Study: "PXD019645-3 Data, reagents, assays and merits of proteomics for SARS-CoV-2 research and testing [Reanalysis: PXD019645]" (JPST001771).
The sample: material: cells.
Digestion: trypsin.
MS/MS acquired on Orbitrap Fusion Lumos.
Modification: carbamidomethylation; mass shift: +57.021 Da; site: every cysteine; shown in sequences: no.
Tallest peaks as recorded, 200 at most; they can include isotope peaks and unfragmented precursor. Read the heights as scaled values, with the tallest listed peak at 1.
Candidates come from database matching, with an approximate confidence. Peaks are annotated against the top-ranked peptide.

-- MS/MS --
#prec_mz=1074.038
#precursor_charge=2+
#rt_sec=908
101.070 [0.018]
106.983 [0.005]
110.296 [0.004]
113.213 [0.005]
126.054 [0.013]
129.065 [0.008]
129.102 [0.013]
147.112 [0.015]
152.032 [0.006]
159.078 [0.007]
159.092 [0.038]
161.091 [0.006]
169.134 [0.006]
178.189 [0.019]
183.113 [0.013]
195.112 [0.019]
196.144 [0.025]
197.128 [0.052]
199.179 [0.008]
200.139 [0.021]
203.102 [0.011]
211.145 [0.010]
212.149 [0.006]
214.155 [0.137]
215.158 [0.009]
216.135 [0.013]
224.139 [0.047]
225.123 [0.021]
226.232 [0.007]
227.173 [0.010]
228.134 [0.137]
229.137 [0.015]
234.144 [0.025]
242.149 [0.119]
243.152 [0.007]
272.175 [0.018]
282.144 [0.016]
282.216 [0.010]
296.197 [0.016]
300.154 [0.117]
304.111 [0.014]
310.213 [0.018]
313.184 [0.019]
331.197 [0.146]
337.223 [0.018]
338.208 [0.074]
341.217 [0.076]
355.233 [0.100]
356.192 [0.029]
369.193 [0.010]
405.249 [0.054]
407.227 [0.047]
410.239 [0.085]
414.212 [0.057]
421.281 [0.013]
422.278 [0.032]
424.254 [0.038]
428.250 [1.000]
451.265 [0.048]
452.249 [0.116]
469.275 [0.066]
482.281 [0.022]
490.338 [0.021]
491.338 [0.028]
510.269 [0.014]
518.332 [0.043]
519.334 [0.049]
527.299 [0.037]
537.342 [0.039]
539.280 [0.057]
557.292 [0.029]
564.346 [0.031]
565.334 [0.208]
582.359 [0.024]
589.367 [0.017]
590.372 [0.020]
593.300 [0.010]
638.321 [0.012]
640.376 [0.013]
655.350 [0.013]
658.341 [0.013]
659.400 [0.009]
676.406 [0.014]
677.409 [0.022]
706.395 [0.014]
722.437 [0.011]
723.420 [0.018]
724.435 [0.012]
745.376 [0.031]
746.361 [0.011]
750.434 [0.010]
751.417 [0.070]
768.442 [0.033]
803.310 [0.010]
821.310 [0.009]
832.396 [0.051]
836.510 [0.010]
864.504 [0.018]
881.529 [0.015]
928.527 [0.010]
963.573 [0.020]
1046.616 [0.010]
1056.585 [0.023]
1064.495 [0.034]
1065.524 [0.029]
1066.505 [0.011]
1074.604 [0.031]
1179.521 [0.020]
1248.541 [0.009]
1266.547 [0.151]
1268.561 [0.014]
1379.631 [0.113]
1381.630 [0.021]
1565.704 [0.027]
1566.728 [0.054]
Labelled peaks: y1 +K 147.112; y2 +S 234.144; y3 +P 331.197; y4 +P 428.250; y5 +E 557.292; y6 +T 658.341; y7 +S 745.376; y8 +S 832.396; y10 +TM 1064.495; y11 +D 1179.521; y12 +S 1266.547; y13 +I 1379.631; y14 +W 1565.704; b2 +QL 242.149; b3 +L 355.233; b4 +N 469.275; b5 +L 582.359; b6 +W 768.442; b7 +I 881.529; y1-H2O 129.102; y2-H2O 216.135; y3-H2O 313.184; y4-H2O 410.239; y5-H2O 539.280; y12-H2O 1248.541; b2-H2O 224.139; b2-NH3 225.123; b3-H2O 337.223; b3-NH3 338.208; b4-H2O 451.265; b4-NH3 452.249; b5-H2O 564.346; b5-NH3 565.334; b6-H2O 750.434; b6-NH3 751.417; b7-NH3 864.504; a1 101.070; a2 214.155; p-NH3++ 1065.524; PP internal 195.112; LL-CO internal 199.179; LN-CO internal 200.139; LL internal 227.173; LN internal 228.134; PPS internal 282.144; SDT internal 304.111; LLN internal 341.217; NLW internal 414.212; LNLW internal 527.299; imm W 159.092; a2 isotope 215.158; LN internal isotope 229.137; b2 isotope 243.152
Assignment: QLLNLWISDTMSSTEPPSK (high, 99%)
Chemical formula: C94H151N23O32S
Explained intensity: 74%
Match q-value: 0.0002
Precursor neutral mass: 2146.061 Da
Order not fixed by the main ion series: Q1-L2, T10-M11